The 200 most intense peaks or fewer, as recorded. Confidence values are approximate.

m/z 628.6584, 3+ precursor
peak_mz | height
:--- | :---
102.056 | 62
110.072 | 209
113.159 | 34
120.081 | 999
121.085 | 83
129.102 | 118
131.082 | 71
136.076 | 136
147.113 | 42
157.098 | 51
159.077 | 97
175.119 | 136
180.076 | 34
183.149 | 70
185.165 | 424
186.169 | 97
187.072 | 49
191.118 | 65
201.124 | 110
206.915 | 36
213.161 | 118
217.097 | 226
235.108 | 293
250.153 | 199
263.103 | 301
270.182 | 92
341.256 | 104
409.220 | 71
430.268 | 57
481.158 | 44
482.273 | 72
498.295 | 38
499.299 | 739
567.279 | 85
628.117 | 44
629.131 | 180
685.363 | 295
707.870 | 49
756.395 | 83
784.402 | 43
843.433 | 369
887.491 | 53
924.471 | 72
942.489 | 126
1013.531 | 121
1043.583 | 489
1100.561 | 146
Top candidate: FDLSALHSAVSAGEPLNR (prob. 0.99)
Modifications: none; Molecular formula: C82H130N24O27; Calculated monoisotopic mass: 1882.9537 Da; Precursor mass error: -0.2 ppm; Protein's organism: Bacillus subtilis; Precursor neutral mass: 1882.953 Da; Residues the ladder does not order: F1-D2, L3-H7, A9-V10, G13-E14, P15-N17
Annotation: 102.056 = imm. E | 110.072 = imm. H | 120.081 = imm. F | 121.085 = imm. F isotope | 131.082 = int(SA-CO) | 159.077 = int(SA) | 175.119 = y1 | 187.072 = int(GE) | 201.124 = int(LS) | 235.108 = a2 | 250.153 = y4²⁺ | 263.103 = b2 | 409.220 = int(SALH) | 482.273 = y4-NH3 | 499.299 = y4 | 685.363 = y6 | 756.395 = y7 | 784.402 = b7 | 843.433 = y8 | 942.489 = precursor²⁺ | 1013.531 = y10 | 1100.561 = y11

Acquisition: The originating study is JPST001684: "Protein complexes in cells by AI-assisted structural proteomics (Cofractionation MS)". The sample comes from Bacillus subtilis subsp. subtilis str. 168. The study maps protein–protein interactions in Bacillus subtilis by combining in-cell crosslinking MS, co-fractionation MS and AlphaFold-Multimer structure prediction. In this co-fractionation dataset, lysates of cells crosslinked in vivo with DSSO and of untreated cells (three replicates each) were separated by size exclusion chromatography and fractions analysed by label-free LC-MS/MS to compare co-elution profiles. Conditions of this sample: strain: 168. The peptides result from digestion with trypsin. MS/MS acquired on Q Exactive.